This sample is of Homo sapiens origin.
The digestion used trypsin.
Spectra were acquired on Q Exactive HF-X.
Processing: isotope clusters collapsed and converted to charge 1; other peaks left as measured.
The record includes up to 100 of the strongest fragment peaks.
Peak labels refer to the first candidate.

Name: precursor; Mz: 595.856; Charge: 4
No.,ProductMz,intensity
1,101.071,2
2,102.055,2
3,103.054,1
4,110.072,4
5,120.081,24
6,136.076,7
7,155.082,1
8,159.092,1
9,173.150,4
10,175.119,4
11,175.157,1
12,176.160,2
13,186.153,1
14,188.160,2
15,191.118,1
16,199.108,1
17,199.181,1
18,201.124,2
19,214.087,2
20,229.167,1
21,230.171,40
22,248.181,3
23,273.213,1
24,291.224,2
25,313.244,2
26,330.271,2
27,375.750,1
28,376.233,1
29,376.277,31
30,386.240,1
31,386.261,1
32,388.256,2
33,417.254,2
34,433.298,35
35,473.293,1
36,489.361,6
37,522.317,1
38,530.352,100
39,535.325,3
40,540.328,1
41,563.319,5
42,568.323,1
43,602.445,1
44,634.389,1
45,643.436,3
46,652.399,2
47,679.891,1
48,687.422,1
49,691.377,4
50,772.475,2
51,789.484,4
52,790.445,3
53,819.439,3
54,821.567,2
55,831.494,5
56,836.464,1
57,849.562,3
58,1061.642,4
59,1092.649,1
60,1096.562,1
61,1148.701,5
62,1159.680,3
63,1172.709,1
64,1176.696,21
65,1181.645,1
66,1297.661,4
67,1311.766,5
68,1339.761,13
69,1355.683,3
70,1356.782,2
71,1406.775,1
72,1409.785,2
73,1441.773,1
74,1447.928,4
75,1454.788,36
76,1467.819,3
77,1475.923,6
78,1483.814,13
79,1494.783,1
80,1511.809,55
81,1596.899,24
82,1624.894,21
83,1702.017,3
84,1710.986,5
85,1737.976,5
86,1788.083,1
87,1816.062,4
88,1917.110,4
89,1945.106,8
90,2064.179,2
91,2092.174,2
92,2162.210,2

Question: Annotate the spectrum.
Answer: 101.071: immonium Q; 120.081: immonium F; 136.076: immonium Y; 155.082: int. PG; 159.092: immonium W; 230.171: whole tag; 376.277: y1; 388.256: a1; 433.298: y2; 530.352: y3; 535.325: a2; 563.319: b2; 643.436: y4; 691.377: b3; 819.439: b4; 1148.701: a5; 1159.680: b5-NH3; 1176.696: b5; 1311.766: a6; 1339.761: b6; 1454.788: b7; 1483.814: a8; 1494.783: b8-NH3; 1511.809: b8; 1596.899: a9; 1624.894: b9; 1737.976: b10

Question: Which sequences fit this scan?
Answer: [TMT6plex]-WFQQK[TMT6plex]YDGIILPGK[TMT6plex], probability 99%

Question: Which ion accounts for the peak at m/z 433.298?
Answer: m/z 433.298 = y2; the last 2 residues (GK), charge 1+.

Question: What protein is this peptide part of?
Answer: Large ribosomal subunit protein uL5 (RPL11, P62913), residues 165 to 178.

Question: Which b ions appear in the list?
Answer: b2, b3, b4, b5, b6, b7, b8, b9 and b10.